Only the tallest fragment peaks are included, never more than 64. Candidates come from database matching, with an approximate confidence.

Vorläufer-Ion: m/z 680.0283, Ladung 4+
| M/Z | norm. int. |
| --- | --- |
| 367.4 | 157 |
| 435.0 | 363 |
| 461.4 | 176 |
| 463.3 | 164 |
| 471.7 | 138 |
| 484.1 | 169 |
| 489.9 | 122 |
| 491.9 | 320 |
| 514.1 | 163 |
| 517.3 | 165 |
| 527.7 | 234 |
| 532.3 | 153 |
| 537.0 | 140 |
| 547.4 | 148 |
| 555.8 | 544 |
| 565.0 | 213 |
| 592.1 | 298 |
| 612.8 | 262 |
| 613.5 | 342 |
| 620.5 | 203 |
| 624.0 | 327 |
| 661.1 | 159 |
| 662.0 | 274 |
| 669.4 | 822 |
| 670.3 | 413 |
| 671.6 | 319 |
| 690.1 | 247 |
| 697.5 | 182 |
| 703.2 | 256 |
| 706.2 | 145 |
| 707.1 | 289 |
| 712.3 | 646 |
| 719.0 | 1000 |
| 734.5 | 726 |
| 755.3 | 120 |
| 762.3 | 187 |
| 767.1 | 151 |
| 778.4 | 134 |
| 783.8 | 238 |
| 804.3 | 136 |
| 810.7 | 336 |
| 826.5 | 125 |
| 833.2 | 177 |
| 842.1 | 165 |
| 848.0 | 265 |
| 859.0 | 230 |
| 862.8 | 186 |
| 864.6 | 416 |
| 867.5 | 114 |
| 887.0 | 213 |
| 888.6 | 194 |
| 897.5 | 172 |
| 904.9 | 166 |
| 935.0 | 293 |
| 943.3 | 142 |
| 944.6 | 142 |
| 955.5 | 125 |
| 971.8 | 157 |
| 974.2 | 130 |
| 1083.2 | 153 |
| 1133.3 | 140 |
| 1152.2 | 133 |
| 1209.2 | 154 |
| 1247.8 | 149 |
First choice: RLS(ph)DSEEDS(ph)AGEGGGGAGGRPGPAASGR
Confidence in the match: 50%
Runners-up: RLSDS(ph)EEDS(ph)AGEGGGGAGGRPGPAASGR (45%); RLS(ph)DS(ph)EEDSAGEGGGGAGGRPGPAASGR (5%)
Localization is not certain.
Ion assignments (top candidate): 461.4 = y5, 712.3 = y8, 435.0 = y9^2, 463.3 = y10^2, 491.9 = y11^2, 555.8 = y13^2, 612.8 = y15^2, 706.2 = y17^2, 734.5 = y18^2, 719.0 = b12^2, 833.2 = b16^2, 783.8 = b16-H3PO4^2, 848.0 = b18-H3PO4^2, 669.4 = b20^3 or b21-H3PO4^3, 755.3 = b15-H3PO4^2 or y25-H2O^3

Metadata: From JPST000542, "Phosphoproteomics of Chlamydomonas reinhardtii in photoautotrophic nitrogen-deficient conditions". Peptides were produced with trypsin as the protease. Spectra were acquired on LTQ Orbitrap. Fragment tolerance: 0.5 m/z.